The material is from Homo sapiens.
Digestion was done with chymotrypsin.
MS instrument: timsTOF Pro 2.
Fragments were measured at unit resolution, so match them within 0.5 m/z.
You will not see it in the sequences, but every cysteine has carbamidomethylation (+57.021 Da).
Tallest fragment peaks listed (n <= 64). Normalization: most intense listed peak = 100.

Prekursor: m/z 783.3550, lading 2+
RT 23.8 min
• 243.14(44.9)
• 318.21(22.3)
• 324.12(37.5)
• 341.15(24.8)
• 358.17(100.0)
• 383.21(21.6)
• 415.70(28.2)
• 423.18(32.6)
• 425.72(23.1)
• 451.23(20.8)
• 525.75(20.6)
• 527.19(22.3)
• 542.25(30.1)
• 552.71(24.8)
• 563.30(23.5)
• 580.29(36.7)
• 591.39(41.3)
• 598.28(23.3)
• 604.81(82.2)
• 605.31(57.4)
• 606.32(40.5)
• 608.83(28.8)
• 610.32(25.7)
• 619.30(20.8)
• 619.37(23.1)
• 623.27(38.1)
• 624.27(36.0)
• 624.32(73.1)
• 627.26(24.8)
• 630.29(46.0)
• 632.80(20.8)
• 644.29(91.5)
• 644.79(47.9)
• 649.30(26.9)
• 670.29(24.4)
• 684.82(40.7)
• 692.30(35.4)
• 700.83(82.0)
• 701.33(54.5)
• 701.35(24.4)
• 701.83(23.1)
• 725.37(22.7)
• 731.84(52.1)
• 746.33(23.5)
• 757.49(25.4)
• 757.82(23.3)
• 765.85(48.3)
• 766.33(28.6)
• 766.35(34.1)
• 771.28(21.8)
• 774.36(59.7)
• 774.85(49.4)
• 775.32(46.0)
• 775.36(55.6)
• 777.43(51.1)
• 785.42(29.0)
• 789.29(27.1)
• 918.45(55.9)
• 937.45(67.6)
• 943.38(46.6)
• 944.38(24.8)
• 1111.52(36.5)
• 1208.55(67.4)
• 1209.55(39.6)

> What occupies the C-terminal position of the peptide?
Phenylalanine, F.

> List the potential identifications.
NQDPSSCGEGRVIF, 99%

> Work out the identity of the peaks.
b2+ = 243.14, b3-NH3+ = 341.15, b3+ = 358.17, b5+ = 542.25, y5+ = 591.39, y11++ = 604.81, b7-H2O+ = 771.28, parent-H2O++ = 774.36, y7+ = 777.43, b7+ = 789.29, y8+ = 937.45, y10+ = 1111.52, y11+ = 1208.55, y11+ isotope = 1209.55

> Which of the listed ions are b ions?
b2, b3, b5 and b7.

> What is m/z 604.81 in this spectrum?
m/z 604.81 is assigned as y11++, that is, the last 11 residues (PSSCGEGRVIF), charge 2+.

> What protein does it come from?
U5 small nuclear ribonucleoprotein TSSC4 (TSSC4, Q9Y5U2), residues 202 to 215.